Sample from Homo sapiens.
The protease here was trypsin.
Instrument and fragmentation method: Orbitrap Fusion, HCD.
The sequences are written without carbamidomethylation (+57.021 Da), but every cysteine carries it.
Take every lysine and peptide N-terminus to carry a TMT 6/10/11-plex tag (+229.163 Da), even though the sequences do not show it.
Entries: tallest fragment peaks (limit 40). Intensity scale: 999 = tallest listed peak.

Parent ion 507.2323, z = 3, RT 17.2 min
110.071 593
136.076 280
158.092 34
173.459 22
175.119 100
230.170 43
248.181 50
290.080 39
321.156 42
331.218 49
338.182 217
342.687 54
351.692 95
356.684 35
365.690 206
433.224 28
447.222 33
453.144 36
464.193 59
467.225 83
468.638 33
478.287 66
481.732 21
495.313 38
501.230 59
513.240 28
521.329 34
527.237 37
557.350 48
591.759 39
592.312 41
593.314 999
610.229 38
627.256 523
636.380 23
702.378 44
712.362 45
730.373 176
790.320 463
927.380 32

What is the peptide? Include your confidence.
TFDHYCEYR
How sure: secure

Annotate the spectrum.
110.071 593 immonium H
136.076 280 immonium Y
158.092 34 y1-NH3
173.459 22 ?
175.119 100 y1
230.170 43 whole tag
248.181 50 ?
290.080 39 int(CE)
321.156 42 y2-NH3
331.218 49 b1
338.182 217 y2
342.687 54 ?
351.692 95 ?
356.684 35 b4-H2O++
365.690 206 b4++
433.224 28 ?
447.222 33 b5++
453.144 36 int(YCE)
464.193 59 y6++
467.225 83 y3
468.638 33 ?
478.287 66 b2
481.732 21 ?
495.313 38 ?
501.230 59 precursor-H2O+++
513.240 28 ?
521.329 34 ?
527.237 37 b6++
557.350 48 ?
591.759 39 b7++
592.312 41 ?
593.314 999 b3
610.229 38 y4-NH3
627.256 523 y4
636.380 23 ?
702.378 44 a4
712.362 45 b4-H2O
730.373 176 b4
790.320 463 y5
927.380 32 y6